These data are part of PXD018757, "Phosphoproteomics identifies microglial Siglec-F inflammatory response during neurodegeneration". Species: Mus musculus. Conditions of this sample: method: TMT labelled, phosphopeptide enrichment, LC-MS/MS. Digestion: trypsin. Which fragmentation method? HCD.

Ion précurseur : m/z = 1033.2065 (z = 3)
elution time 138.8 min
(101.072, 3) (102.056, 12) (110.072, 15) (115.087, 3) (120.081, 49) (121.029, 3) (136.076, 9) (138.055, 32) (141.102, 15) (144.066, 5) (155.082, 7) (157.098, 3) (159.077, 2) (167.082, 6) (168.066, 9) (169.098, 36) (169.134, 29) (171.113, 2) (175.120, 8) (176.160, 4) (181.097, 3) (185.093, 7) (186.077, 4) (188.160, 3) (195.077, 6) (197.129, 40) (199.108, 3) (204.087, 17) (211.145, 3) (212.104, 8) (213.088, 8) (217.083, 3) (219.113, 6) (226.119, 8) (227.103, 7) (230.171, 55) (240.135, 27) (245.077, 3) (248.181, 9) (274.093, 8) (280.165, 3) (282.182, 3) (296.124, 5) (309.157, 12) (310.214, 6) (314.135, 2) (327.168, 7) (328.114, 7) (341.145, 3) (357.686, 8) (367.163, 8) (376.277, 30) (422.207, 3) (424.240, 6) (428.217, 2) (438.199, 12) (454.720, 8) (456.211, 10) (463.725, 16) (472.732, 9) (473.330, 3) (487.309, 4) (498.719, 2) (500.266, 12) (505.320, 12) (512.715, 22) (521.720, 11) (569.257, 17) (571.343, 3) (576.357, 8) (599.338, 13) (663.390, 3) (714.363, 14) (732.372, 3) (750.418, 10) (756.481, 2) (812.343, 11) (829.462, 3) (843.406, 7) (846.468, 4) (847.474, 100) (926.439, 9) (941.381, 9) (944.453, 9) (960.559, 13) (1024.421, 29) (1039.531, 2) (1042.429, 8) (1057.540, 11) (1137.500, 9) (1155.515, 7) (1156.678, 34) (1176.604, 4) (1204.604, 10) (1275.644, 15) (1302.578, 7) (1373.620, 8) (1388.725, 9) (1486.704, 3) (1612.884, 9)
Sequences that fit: {"[TMT6plex]-GSGS[Phospho]VDETLFALPAASEPVIPSSAEK[TMT6plex]": "80%", "[TMT6plex]-GS[Phospho]GSVDETLFALPAASEPVIPSSAEK[TMT6plex]": "15%"}
Positional isomers that this scan does not fully resolve.
From protein: Reticulon-4 (Rtn4, Q99P72)
Position in protein: 164-189
Organism: Mus musculus
Neutral mass: 3096.598 Da
Peak identities (best match): {"102.06": "imm E", "120.08": "imm F", "141.10": "int(PA-CO)", "157.10": "int(PS-CO)", "159.08": "int(AS)", "167.08": "int(PS-H2O)", "169.10": "int(PA)", "169.13": "int(PV-CO)", "185.09": "int(PS)", "197.13": "int(PV)", "199.11": "int(EP-CO)", "211.15": "int(LP)", "217.08": "int(SE)", "219.11": "int(FA)", "227.10": "int(EP)", "230.17": "intact tag", "240.14": "int(PAA)", "245.08": "int(DE)", "280.17": "y(3)-NH3²⁺", "282.18": "int(ALP)", "296.12": "int(SEP-H2O)", "310.21": "int(PVI)", "314.14": "int(SEP)", "327.17": "int(PAAS)", "376.28": "y(1)", "424.24": "y(6)²⁺", "456.21": "int(PAASE)", "487.31": "y(2)-H2O", "500.27": "b(4)-H3PO4", "505.32": "y(2)", "576.36": "y(3)", "599.34": "b(5)-H3PO4", "663.39": "y(4)", "714.36": "b(6)-H3PO4", "750.42": "y(5)", "812.34": "b(6)", "829.46": "y(6)-H2O", "843.41": "b(7)-H3PO4", "847.47": "y(6)", "941.38": "b(7)", "944.45": "b(8)-H3PO4", "960.56": "y(7)", "1024.42": "b(8)-H2O", "1042.43": "b(8)", "1057.54": "b(9)-H3PO4", "1137.50": "b(9)-H2O", "1155.52": "b(9)", "1156.68": "y(9)", "1204.60": "b(10)-H3PO4", "1275.64": "b(11)-H3PO4", "1302.58": "b(10)", "1373.62": "b(11)", "1388.73": "b(12)-H3PO4", "1486.70": "b(12)"}